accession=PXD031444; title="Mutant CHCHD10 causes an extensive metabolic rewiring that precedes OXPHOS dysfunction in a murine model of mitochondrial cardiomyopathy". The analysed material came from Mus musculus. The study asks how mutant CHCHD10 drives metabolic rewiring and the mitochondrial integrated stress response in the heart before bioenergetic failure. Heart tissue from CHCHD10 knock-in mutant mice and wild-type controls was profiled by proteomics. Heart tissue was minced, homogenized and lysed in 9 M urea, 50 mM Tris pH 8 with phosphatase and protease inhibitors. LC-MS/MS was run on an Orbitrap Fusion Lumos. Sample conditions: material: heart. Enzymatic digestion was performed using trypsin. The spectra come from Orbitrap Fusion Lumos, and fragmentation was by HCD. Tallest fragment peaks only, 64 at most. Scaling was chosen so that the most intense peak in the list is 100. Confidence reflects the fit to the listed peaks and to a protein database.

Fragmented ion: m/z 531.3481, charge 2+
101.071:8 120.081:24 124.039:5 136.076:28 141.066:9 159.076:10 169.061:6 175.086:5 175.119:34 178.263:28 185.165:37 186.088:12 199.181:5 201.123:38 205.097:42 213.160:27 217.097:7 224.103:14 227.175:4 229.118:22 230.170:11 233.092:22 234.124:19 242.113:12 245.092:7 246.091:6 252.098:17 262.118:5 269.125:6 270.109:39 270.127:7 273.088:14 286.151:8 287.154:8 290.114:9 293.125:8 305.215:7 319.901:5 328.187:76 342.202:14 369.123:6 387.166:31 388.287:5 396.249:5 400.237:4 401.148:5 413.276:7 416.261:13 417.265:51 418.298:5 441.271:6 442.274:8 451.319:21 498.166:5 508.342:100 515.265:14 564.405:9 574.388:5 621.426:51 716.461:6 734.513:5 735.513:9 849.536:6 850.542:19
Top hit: VLDILGK[TMTpro]
Conf.: firm, 98%
Competing matches: none in contention
Modified residues: a TMTpro tag on K7
Matched intensity: 34%
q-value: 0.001
Source protein: Nicotinamide phosphoribosyltransferase (Nampt, Q99KQ4)
Residues: 324-330
Organism: Mus musculus
Precursor neutral mass: 1060.682 Da
Annotated peaks: a2 185.165, b2 213.160, intact tag 305.215, b3 328.187, int LDI 342.202, a4 413.276, b4 441.271, y1 451.319, y2 508.342, y3 621.426, y4 734.513, y5 849.536